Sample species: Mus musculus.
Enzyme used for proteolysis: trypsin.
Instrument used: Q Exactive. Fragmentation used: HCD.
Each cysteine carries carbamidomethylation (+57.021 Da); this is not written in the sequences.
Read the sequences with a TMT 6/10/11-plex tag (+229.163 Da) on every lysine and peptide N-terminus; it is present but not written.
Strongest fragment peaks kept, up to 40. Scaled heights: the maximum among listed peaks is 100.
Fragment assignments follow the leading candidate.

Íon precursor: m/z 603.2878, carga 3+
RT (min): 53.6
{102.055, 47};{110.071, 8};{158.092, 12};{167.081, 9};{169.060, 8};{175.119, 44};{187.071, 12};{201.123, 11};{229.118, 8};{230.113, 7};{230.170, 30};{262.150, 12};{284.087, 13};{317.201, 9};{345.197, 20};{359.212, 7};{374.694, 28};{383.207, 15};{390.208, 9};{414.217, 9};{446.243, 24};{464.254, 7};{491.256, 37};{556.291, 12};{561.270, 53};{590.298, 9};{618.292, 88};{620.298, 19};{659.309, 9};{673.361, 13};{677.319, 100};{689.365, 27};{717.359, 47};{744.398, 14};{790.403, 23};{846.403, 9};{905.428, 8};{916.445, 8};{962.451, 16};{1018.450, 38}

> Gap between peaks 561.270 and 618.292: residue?
Gap 57.022: glycine (G), residue mass 57.021.

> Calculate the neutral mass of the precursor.
A neutral mass of 1806.842 Da follows from (m/z − 1.00728) × 3.

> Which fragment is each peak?
- y1 +R, 175.119
- y2 +S, 262.150
- y3 +Q, 390.208
- y4 +T, 491.256
- y5 +E, 620.298
- y6 +G, 677.319
- y7 +L, 790.403
- y8 +D, 905.428
- y9 +G, 962.451
- b1 +S, 317.201
- b2 +E, 446.243
- b3 +D, 561.270
- b4 +G, 618.292
- b5 +V, 717.359
- b6 +E, 846.403
- b8 +GD, 1018.450
- y1-17, 158.092
- y6-18, 659.309
- a4, 590.298
- a5, 689.365
- internal-EG-18, 169.060
- internal-EG, 187.071
- internal-VE-28, 201.123
- internal-VE, 229.118
- internal-TQ, 230.113
- imm. E, 102.055
- intact tag, 230.170

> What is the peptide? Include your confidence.
SEDGVEGDLGETQSR (prob. 0.99)